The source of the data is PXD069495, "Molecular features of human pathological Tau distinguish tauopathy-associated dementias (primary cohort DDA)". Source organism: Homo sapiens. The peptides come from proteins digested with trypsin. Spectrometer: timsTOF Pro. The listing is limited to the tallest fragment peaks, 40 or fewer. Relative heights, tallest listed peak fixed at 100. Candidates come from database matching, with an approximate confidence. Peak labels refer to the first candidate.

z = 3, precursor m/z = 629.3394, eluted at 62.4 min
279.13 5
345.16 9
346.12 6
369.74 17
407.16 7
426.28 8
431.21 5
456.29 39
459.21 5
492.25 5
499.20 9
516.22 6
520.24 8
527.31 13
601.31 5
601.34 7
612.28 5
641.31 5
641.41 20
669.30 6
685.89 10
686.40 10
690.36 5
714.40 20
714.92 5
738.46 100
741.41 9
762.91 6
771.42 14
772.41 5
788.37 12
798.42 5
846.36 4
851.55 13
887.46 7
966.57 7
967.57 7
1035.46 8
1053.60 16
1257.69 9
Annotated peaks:
y4 456.29
y6 641.41
y7 738.46
y7 2+ 369.74
y8 851.55
y8 2+ 426.28
y9 966.57
y10 1053.60
y10 2+ 527.31
y12 1257.69
y13 2+ 685.89
y14 2+ 714.40
y15 2+ 771.42
b3 345.16
b4 459.21
b5 516.22
b10 1035.46
y15-NH3 2+ 762.91
b5-NH3 499.20
b6-NH3 612.28
b7-NH3 669.30
internal GFSD 407.16
y13 2+ iso1 686.40
Proposed peptide: LGC(+71.04)NGLGFSDLPGKPLAR [high, 99%]
Elemental formula: C83H136N24O24S | Calculated mass: 1884.9880 Da | Mass error: +4.4 ppm | Share of listed intensity explained: 77% | Bonds covered: 10 of 17 | Protein: cGMP-dependent 3',5'-cyclic phosphodiesterase (PDE2A, O00408) | Location: 117-134 | Taxon: Homo sapiens